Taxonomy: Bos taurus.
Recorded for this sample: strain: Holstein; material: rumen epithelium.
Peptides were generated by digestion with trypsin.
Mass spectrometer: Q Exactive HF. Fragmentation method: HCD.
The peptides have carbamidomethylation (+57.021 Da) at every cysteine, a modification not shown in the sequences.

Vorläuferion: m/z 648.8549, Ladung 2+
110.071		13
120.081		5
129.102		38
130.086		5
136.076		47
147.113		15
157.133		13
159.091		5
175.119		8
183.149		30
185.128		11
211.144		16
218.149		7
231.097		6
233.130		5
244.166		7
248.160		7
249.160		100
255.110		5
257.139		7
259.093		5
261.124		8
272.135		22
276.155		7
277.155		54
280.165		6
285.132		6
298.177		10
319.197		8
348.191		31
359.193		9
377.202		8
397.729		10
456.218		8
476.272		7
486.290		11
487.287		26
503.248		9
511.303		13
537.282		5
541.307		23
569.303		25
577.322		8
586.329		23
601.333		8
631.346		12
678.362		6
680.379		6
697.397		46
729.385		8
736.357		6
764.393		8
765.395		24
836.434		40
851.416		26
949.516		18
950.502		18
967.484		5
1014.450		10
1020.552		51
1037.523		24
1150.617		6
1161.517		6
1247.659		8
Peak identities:
129.10	y1-18
130.09	y1-17
136.08	Y immonium
147.11	y1
157.13	int(IA-28)
185.13	int(IA)
231.10	int(ET)
248.16	y2
249.16	a2
277.16	b2
348.19	b3
359.19	y3-18
377.20	y3
476.27	y4
577.32	y5
601.33	b6-18
678.36	y6
765.40	y7
836.43	y8
949.52	y9
1020.55	y10
Rank 1: YIAIASTTVETK - 99%
Modifications: none | Explained intensity: 49% | Bond coverage: 10 of 11 | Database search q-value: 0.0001 | Protein: Rab GDP dissociation inhibitor beta (GDI2, P50397) | Organism: Bos taurus | Neutral mass: 1295.695 Da | Order not fixed by the main ion series: Y1-I2